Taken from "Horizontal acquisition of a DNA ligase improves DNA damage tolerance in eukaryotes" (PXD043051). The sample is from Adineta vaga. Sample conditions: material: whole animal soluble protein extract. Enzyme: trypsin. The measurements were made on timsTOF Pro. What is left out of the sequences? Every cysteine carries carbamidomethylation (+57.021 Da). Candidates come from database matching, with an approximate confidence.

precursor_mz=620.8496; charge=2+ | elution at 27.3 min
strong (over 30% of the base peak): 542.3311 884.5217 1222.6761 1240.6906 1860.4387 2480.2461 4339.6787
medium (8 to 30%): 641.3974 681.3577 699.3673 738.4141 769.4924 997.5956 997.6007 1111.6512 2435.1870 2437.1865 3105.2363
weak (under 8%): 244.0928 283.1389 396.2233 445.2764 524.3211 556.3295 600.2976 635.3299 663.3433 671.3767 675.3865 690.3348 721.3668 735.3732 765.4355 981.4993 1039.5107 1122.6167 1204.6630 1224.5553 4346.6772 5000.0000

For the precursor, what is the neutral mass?
A neutral mass of 1239.685 Da follows from (m/z − 1.00728) × 2.

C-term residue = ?
K, lysine.

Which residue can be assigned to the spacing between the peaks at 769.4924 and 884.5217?
The gap equals 115.0293 and corresponds to aspartate (D), which has a residue mass of 115.0269.

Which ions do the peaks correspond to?
y4 445.2764 | y5 542.3311 | y6 641.3974 | y7 769.4924 | y8 884.5217 | y9 997.6007 | y10 1111.6512 | y10 2+ 556.3295 | b2 244.0928 | b5 600.2976 | b6 699.3673 | b9 981.4993 | b6-H2O 681.3577 | a6 671.3767 | precursor 1240.6906 | internal PNA 283.1389 | internal PNAL 396.2233

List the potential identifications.
ENIDKVPNALK
Est. probability: 95%
Close rivals: nothing close

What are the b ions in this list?
b2, b5, b6 and b9.